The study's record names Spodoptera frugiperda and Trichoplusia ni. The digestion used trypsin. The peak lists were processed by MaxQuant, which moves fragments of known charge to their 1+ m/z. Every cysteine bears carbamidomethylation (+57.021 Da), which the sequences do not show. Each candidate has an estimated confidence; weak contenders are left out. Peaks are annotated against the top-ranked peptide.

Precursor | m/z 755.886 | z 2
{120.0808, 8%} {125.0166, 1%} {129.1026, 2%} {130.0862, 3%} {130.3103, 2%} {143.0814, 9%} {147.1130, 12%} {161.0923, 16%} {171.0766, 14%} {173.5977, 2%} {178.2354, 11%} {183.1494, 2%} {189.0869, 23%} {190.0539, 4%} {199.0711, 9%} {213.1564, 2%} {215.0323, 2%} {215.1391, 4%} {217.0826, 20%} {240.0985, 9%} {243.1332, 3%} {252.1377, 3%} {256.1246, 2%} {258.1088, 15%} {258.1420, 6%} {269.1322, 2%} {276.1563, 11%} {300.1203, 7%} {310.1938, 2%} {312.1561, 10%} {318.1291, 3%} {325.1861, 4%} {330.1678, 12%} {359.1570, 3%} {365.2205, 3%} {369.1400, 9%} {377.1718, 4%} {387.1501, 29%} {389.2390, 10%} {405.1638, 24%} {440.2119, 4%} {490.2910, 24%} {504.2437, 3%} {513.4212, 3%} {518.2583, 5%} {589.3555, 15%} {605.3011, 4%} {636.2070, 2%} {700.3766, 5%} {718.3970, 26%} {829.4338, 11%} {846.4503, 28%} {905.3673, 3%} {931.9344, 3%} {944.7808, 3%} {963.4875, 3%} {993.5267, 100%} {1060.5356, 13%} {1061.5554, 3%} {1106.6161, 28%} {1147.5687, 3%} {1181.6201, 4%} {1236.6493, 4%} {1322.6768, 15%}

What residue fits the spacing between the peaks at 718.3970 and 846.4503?
That is a gap of 128.0533, so it matches glutamine (Q) (residue mass 128.0586).

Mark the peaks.
y1 +K 147.1130
y2 +E 276.1563
y3 +L 389.2390
y4 +T 490.2910
y5 +V 589.3555
y6 +E 718.3970
y7 +Q 846.4503
y8 +F 993.5267
y9 +I 1106.6161
y11 +SE 1322.6768
b2 +ST 189.0869
b4 +SE 405.1638
y1-H2O 129.1026
y1-NH3 130.0862
y2-H2O 258.1420
y6-H2O 700.3766
y7-NH3 829.4338
b2-H2O 171.0766
b3-H2O 258.1088
b4-H2O 387.1501
a2 161.0923
SE-H2O internal 199.0711
TL internal 215.1391
SE internal 217.0826
EI internal 243.1332
TSE-H2O internal 300.1203
SEI-H2O internal 312.1561
TSE internal 318.1291
SEI internal 330.1678
FQEV internal 504.2437
EIFQ internal 518.2583
imm F 120.0808

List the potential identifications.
{"STSEIFQEVTLEK": "99%"}

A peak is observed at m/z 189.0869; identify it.
The annotation at m/z 189.0869 is b2, which stands for the first 2 residues (ST), charge 1+.